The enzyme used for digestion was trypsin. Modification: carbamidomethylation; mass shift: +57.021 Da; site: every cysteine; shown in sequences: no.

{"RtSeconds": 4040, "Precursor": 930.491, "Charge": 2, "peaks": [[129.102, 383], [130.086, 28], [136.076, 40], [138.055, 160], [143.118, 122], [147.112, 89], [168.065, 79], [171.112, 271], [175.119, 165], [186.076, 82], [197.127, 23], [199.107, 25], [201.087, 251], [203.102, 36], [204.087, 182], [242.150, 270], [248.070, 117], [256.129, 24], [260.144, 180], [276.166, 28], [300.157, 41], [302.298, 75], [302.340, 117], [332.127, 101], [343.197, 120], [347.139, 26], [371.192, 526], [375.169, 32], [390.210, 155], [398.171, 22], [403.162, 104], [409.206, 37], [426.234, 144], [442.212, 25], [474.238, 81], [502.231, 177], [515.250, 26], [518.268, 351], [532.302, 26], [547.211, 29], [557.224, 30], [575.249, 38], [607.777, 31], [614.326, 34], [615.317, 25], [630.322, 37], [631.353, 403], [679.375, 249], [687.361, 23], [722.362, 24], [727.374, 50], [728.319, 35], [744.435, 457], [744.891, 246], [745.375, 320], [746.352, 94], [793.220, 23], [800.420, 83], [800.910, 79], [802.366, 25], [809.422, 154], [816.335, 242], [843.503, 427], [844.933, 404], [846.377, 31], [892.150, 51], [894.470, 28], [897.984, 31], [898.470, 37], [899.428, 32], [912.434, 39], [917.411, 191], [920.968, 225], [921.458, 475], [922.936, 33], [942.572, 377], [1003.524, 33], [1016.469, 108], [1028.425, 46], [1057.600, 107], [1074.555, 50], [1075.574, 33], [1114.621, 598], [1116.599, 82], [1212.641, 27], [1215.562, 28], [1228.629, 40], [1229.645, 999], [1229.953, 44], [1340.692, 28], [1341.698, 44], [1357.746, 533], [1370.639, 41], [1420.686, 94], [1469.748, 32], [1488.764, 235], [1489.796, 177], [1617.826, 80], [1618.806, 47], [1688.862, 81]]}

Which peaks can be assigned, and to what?
175.119,y1 +R
276.166,y2 +T
390.210,y3 +N
745.375,y13²⁺
1618.806,y14 +E
171.112,b2 +AV
242.150,b3 +A
371.192,b4 +E
502.231,b5 +M
630.322,b6 +K
802.366,b8 +DG
917.411,b9 +D
1016.469,b10 +V
1228.629,b12 +VL
1341.698,b13 +L
614.326,y5-H2O
615.317,y5-NH3
800.910,y14-H2O²⁺
728.319,b7-NH3
727.374,b14-NH3²⁺
143.118,a2
343.197,a4
474.238,a5
300.157,int VAE
332.127,int AEM
375.169,int MKD

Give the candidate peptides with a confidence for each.
#1 AVAEMKDGDVVLLENTR, strong